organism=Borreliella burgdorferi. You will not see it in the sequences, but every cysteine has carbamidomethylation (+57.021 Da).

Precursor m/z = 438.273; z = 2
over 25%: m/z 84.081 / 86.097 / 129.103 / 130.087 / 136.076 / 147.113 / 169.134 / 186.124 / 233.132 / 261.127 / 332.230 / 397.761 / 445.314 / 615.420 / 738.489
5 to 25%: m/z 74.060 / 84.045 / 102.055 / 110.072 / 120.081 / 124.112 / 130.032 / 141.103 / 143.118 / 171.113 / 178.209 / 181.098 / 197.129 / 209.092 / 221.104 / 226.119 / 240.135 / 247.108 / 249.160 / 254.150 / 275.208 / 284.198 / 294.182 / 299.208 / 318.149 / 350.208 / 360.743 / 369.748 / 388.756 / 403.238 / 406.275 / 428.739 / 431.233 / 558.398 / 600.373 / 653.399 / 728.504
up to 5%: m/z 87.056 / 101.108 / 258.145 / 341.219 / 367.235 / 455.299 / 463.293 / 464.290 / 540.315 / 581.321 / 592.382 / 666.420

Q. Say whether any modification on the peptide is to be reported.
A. Yes. Modification list: oxidation on M1.

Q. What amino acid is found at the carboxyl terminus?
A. Lysine (K)

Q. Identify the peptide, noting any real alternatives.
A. {"M[Oxidation]LGLIGKK": 0.99}

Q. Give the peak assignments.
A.
147.113 → y1
275.208 → y2
332.230 → y3
445.314 → y4
558.398 → y5
615.420 → y6
728.504 → y7
261.127 → b2
318.149 → b3
431.233 → b4
129.103 → y1-H2O
130.087 → y1-NH3
197.129 → b2-CH4SO
254.150 → b3-CH4SO
367.235 → b4-CH4SO
233.132 → a2
403.238 → a4
406.275 → p-CH4SO^2
143.118 → LG-CO internal
171.113 → LG internal
186.124 → GK internal
284.198 → LGL internal
299.208 → IGK internal
341.219 → GLIG internal
84.081 → immonium K-NH3
86.097 → immonium L/I
101.108 → immonium K

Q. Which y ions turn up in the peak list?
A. y1, y2, y3, y4, y5, y6 and y7.

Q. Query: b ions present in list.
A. b2, b3 and b4.

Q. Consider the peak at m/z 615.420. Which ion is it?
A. It is y6 at m/z 615.420: the last 6 residues (GLIGKK), charge 1+.